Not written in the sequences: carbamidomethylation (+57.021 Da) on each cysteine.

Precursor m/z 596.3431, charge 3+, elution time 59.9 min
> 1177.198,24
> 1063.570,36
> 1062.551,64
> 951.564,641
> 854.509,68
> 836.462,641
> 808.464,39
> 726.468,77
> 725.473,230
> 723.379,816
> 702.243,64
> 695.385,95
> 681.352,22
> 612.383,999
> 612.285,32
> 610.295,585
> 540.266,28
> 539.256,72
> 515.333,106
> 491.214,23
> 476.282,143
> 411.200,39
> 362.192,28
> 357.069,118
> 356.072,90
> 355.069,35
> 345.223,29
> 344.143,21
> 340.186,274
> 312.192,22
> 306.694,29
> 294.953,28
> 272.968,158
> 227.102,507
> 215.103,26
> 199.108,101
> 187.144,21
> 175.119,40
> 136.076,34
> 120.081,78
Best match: [+42.0106]-RPDQALLPELPGLGLR
Confidence: 0.99
Explained intensity: 86%; Taxon: Homo sapiens; Observed mass: 1786.007 Da
Peak identities: y1 (175.119), PE-CO internal (199.108), PE internal (227.102), y6^2+ (306.694), LPE internal (340.186), y3 (345.223), b6^2+ (362.192), b3 (411.200), y9^2+ (476.282), y5 (515.333), b4 (539.256), b5 (610.295), y6 (612.383), a6 (695.385), b6 (723.379), y7 (725.473), a7 (808.464), b7 (836.462), y8 (854.509), y9 (951.564), b9 (1062.551)

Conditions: This one is from Homo sapiens. Peptides were generated by digestion with trypsin. Fragmentation = HCD.